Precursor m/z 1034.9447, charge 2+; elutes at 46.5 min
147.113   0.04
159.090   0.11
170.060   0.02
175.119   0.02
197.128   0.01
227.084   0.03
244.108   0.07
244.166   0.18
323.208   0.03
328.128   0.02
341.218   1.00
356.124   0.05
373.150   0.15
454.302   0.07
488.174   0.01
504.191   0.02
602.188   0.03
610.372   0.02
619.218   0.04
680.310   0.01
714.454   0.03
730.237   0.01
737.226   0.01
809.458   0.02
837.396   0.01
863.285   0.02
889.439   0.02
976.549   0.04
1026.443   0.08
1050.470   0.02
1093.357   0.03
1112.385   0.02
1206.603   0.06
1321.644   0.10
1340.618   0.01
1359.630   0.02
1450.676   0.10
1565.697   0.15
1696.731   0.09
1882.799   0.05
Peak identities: 147.113: y1+ | 244.166: y2+ | 341.218: y3+ | 454.302: y4+ | 714.454: y6+ | 976.549: y8+ | 1206.603: y10+ | 1321.644: y11+ | 1450.676: y12+ | 1565.697: y13+ | 1696.731: y14+ | 1882.799: y16+ | 244.108: b2+ | 373.150: b3+ | 504.191: b4+ | 619.218: b5+ | 863.285: b7+ | 323.208: y3-H2O+ | 1026.443: p-NH3++ | 159.090: imm. W
Top candidate: WGEMDEDDDFDFLLPPK
Confidence: secure
Monoisotopic mass: 2067.8772 Da; Error: -1.1 ppm; Taxon: Arabidopsis thaliana; Measured neutral mass: 2067.875 Da; Order taken from the database: F10-D11, F12-L13

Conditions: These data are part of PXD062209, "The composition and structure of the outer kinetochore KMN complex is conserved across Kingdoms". The sample comes from Arabidopsis thaliana. The sample: material: cell suspension culture; extract: GSrhino affinity purification, on-bead digest. Proteins were proteolysed with trypsin. Instrument used: Q Exactive.